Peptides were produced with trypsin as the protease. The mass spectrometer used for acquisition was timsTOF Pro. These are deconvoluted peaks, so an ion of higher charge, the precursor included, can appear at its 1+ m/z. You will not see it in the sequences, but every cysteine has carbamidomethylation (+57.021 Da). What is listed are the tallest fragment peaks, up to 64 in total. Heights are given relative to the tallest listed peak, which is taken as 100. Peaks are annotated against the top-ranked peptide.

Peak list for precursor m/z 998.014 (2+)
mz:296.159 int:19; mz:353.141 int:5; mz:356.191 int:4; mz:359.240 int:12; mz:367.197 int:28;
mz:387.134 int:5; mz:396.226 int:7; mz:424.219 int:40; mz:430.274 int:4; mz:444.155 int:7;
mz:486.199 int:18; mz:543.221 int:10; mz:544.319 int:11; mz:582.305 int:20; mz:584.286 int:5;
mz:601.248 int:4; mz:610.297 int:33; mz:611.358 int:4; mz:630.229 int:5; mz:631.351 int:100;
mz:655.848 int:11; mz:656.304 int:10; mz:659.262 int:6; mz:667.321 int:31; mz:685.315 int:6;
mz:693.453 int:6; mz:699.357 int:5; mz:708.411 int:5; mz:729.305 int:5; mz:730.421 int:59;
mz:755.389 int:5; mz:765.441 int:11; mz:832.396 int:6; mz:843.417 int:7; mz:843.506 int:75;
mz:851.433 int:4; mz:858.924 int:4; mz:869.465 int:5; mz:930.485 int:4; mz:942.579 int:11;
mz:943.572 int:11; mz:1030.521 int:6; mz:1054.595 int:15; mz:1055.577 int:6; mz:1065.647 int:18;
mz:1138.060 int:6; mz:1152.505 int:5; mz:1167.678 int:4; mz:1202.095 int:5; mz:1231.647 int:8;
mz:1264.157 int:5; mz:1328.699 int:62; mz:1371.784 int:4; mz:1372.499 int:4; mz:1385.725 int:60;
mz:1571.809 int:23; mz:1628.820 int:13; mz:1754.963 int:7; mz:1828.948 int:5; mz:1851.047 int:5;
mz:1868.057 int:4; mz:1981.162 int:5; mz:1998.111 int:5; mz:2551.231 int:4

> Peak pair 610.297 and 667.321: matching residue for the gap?
The gap comes to 57.024. The residue that fits is glycine (G), residue mass 57.021.

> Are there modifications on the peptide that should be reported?
Yes, namely cyclisation to pyroglutamate on the N-terminus.

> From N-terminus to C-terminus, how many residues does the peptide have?
Residue count: 19.

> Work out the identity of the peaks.
359.240 (y3 +LAR), 430.274 (y4 +A), 544.319 (y5 +N), 631.351 (y6 +S), 730.421 (y7 +V), 843.506 (y8 +L), 942.579 (y9 +V), 1231.647 (y11 +CE), 1328.699 (y12 +P), 1385.725 (y13 +G), 1571.809 (y14 +W), 1628.820 (y15 +G), 296.159 (b3 +(-17.03)-QLA), 367.197 (b4 +A), 424.219 (b5 +G), 610.297 (b6 +W), 667.321 (b7 +G), 1152.505 (b11), 1054.595 (y10-NH3), 655.848 (y12-H2O(2+)), 396.226 (a5), 582.305 (a6), 387.134 (int(PCE)), 444.155 (int(GPCE)), 486.199 (int(PCEV))

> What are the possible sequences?
(-17.03)-QLAAGWGPCEVLVSNALAR (confidence 0.99)

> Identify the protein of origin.
Lysosomal alpha-mannosidase (Man2b1, O09159), residues 464 to 482.